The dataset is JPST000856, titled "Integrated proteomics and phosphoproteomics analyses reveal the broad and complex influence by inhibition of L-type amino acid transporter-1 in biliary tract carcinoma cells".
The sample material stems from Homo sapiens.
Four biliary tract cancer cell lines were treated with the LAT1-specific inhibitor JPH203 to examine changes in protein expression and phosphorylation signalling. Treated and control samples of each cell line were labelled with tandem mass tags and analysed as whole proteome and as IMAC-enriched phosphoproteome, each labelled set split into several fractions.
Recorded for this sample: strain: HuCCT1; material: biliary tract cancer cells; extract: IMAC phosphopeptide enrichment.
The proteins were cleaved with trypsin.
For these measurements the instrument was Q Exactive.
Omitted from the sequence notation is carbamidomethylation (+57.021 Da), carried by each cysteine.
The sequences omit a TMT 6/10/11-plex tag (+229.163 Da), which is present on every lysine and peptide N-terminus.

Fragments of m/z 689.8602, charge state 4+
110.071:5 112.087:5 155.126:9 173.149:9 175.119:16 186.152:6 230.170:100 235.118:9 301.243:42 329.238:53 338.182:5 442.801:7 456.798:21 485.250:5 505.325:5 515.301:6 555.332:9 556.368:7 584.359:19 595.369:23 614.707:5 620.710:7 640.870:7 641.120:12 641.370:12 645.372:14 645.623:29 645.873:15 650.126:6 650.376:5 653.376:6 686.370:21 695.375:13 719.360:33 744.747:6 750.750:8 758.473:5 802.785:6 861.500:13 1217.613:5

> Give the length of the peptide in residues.
Peptide length = 16 residues.

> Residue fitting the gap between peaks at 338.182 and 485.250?
gap=147.068; residue=phenylalanine (F); residue mass=147.068

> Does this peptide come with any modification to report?
Yes. Present: phosphorylation on T7 and phosphorylation on S11.

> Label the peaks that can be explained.
175.119,y(1) +R
338.182,y(2) +Y
485.250,y(3) +F
719.360,y(5) +PH
329.238,b(1) +V
555.332,b(3) +PE
456.798,b(4)++ +K
505.325,b(5)++ +P
686.370,y(9)-H3PO4++
595.369,b(7)-H3PO4++
301.243,a(1)
235.118,PH internal
584.359,PEK internal
110.071,Imm-H
112.087,Imm-R-NH3
230.170,intact tag

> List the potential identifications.
VPEKPPT(ph)PKES(ph)PHFYR (99%)